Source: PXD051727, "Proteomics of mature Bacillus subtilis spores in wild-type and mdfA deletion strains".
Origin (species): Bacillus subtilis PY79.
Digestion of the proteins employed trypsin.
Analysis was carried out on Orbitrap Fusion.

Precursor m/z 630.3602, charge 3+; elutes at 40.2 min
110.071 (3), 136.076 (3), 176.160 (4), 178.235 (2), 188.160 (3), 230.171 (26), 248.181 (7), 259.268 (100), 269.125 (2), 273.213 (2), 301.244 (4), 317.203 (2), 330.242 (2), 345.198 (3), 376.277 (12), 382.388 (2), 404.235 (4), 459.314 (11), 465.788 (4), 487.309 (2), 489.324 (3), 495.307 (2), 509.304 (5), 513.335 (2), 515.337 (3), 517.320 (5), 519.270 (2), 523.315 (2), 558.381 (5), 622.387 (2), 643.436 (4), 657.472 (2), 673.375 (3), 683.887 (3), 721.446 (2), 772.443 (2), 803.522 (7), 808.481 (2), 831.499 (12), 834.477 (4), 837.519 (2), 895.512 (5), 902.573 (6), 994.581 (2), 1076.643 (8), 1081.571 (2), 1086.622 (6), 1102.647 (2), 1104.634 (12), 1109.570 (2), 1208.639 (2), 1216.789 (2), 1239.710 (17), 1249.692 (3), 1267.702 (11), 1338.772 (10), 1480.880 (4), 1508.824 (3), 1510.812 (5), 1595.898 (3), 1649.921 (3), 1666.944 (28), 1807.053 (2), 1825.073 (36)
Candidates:
1. [TMT6plex]-DK[TMT6plex]EVSSYVM[Oxidation]K[TMT6plex] (confident)
PTMs: a TMT 6/10/11-plex tag on the N-terminus, a TMT 6/10/11-plex tag on K2, oxidation on M9 and a TMT 6/10/11-plex tag on K10
Calculated monoisotopic mass: 1888.0584 Da
Explained intensity: 36%
Protein match: Nucleotide-binding protein YvcJ (yvcJ, O06973)
Protein positions: 213-222
Taxon: Bacillus subtilis
Order taken from the database: K2-E3
Peaks accounted for: immonium Y = 136.08 | cleaved tag = 230.17 | a1 = 317.20 | b1 = 345.20 | y1 = 376.28 | y2-CH4SO = 459.31 | b4^2+ = 465.79 | b5^2+ = 509.30 | y2 = 523.32 | y3-CH4SO = 558.38 | y3 = 622.39 | b8^2+ = 683.89 | y4-CH4SO = 721.45 | y5-CH4SO = 808.48 | b3 = 831.50 | y6-CH4SO = 895.51 | y7-CH4SO = 994.58 | a6 = 1076.64 | b6-H2O = 1086.62 | b6 = 1104.63 | a7 = 1239.71 | b7-H2O = 1249.69 | b7 = 1267.70 | y9-CH4SO = 1480.88